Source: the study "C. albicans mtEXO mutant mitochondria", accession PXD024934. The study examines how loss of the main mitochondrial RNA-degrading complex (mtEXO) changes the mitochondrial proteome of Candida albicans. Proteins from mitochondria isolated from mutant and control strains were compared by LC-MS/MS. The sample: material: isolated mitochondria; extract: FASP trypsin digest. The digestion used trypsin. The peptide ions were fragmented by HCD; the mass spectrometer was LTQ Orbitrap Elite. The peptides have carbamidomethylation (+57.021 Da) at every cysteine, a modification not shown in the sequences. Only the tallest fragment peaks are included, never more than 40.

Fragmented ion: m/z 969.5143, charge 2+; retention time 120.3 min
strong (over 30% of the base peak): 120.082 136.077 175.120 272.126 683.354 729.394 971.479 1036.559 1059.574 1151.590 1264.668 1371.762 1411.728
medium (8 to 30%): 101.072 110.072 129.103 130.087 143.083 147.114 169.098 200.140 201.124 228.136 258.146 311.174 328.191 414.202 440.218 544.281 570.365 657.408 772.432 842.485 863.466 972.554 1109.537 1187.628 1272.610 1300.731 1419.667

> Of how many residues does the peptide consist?
Residues: 17.

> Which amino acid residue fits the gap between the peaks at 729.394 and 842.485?
The spacing of 113.091 matches leucine or isoleucine (L/I), whose residue mass is 113.084.

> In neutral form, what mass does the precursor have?
Take the m/z, subtract 1.00728, multiply what remains by 2, and you get 1937.014 Da.

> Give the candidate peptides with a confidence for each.
EGINIFLDGHIPTENLR (0.99)

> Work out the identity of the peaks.
ion	m/z
y1	175.120
y6	729.394
y7	842.485
y9	1036.559
y10	1151.590
y11	1264.668
y12	1411.728
b4	414.202
imm(H)	110.072
imm(F)	120.082

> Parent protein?
Translation initiation factor RLI1 (RLI1, Q5AI20), residues 327 to 343.

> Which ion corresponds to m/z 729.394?
The peak at m/z 729.394 is the ion y6, which here means the last 6 residues (PTENLR), charge 1+.

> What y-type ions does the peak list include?
y1, y6, y7, y9, y10, y11 and y12.

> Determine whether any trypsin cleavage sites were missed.
No.